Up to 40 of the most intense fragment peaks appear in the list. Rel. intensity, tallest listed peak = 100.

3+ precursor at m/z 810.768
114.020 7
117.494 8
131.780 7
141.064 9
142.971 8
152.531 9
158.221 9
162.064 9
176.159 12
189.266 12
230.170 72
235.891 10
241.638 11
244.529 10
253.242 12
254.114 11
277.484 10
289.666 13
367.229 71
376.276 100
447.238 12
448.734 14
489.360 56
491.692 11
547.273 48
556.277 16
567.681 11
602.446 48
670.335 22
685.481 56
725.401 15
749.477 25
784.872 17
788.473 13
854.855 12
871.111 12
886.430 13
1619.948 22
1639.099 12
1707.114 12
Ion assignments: 230.170 is tag ion, 289.666 is b3²⁺, 367.229 is b1, 376.276 is y1, 448.734 is b6²⁺, 489.360 is y2, 547.273 is b8-H2O²⁺, 556.277 is b8²⁺, 602.446 is y3, 670.335 is b10²⁺, 685.481 is y4-CH4SO, 725.401 is b4, 749.477 is y4, 784.872 is b12²⁺
Suggested sequence: [TMT6plex]-HPNFNGNTLDNDIM[Oxidation]LIK[TMT6plex]
How sure: 99%
PTMs: a TMT 6/10/11-plex tag on the N-terminus, oxidation on M14 and a TMT 6/10/11-plex tag on K17
Chemical formula: C101[13C]8H174N26[15N]2O32S
Calculated monoisotopic mass: 2429.2779 Da
Share of listed intensity explained: 67%
Backbone bonds with an ion: 11 of 16
Protein match: Trypsin (P00761)
Residues: 81-97
Taxon: Sus scrofa
Neutral mass: 2429.282 Da
Cleavage: one end was not made by the enzyme
Residues the ladder does not order: P2-N3, N5-G6, N7-T8, L9-D10, N11-D12

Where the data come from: The specimen is from Canis lupus familiaris. Peptides were generated by digestion with trypsin. Data were collected on Orbitrap Fusion Lumos.